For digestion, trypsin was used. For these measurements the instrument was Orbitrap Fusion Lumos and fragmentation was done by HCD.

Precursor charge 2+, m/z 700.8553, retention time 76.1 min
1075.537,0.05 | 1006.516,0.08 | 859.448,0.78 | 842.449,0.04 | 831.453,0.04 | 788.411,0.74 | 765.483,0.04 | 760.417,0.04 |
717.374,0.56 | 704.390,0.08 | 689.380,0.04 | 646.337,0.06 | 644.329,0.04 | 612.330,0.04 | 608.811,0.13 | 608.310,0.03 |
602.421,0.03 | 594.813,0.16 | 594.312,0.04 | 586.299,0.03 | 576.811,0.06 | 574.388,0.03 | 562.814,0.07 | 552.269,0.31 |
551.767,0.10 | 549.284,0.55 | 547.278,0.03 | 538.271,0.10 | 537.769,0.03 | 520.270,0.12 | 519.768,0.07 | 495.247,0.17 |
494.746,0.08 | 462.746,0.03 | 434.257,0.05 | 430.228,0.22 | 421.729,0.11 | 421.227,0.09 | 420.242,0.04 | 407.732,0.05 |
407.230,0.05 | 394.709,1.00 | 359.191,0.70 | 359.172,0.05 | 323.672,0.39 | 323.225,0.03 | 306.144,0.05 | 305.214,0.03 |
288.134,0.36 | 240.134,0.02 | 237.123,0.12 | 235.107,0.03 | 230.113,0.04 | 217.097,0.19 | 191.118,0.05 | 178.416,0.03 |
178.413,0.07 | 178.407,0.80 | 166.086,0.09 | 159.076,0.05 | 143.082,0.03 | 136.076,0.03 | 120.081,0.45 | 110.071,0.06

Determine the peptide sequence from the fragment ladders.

With a charge of 2+, the precursor at m/z 700.8553 amounts to 1399.696 Da as a neutral molecule.

With a proton (1.007) as the starting point, the b ladder from the N-terminus reads:
b1 434.257: +433.250 = E with the terminal +304.21
b2 549.284: +115.027 = D
b3 646.337: +97.053 = P
b4 717.374: +71.037 = A
b5 788.411: +71.037 = A
b6 859.448: +71.037 = A
b7 1006.516: +147.068 = F
From the last b ion up to MH+ less water: 376.18 = unidentified residues

Reading, N- to C-terminus: [TMTpro]-EDPAAAF<gap 376.18> (unresolved stretches are given as masses).

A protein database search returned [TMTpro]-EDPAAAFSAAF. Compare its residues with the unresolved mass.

SAAF accounts for the 376.18 gap (calc. 376.175).
Total: 1399.694 Da calculated, 1399.696 Da from the precursor.

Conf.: 0.99
Ion assignments:
* 859.448 = b6
* 788.411 = b5
* 717.374 = b4
* 549.284 = b2
* 120.081 = imm. F
* 288.134 = internal AFS-H2O
* 237.123 = y2
* 166.086 = y1
* 1006.516 = b7
* 646.337 = b3
* 1075.537 = b8-H2O
* 306.144 = internal AFS
* 434.257 = b1
* 760.417 = a5
* 230.113 = internal SAA
* 831.453 = a6
* 689.380 = a4
* 305.214 = intact tag
* 240.134 = internal PAA